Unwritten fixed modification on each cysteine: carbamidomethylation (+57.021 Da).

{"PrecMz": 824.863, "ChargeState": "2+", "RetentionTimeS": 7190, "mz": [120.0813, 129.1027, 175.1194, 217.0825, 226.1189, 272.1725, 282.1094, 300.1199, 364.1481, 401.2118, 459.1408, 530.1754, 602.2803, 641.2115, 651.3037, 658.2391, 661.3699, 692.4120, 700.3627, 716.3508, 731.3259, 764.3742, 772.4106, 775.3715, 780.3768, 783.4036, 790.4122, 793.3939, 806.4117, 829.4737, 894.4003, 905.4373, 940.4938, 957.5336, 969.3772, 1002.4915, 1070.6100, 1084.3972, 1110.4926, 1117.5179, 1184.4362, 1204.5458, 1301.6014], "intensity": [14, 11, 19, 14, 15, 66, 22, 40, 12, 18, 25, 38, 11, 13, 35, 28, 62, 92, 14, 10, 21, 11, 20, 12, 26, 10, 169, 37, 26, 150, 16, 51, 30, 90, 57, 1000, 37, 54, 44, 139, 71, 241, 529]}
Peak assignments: y1 +R at 175.1194, y2 +P at 272.1725, y3 +E at 401.2118, y5 +FL at 661.3699, y6 +E at 790.4122, y7 +D at 905.4373, y8 +P at 1002.4915, y9 +D at 1117.5179, y10 +S at 1204.5458, y11 +P at 1301.6014, y11++ at 651.3037, b2 +DT at 217.0825, internal PSD-H2O at 282.1094, internal PSD at 300.1199, internal PDEFL at 602.2803, internal PDEFLE at 731.3259, imm(F) at 120.0813
Proposed peptide: DTMPSDPDEFLEPR
Certainty: 0.99
Modifications: none
Formula: C70H105N17O27S
Theoretical neutral mass: 1647.7087 Da
Bond coverage: 11 of 13
Looks chimeric with: GEMM[+15.9949]DLQHGSLFLR/2 at m/z 825.39, with y6 at 692.4120, y7 at 829.4737, y8 at 957.5336, y9 at 1070.6100

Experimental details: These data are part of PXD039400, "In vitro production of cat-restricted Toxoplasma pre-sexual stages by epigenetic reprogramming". The study covers Homo sapiens and Toxoplasma gondii RH. Protein cleavage by trypsin. Spectra from Q Exactive HF.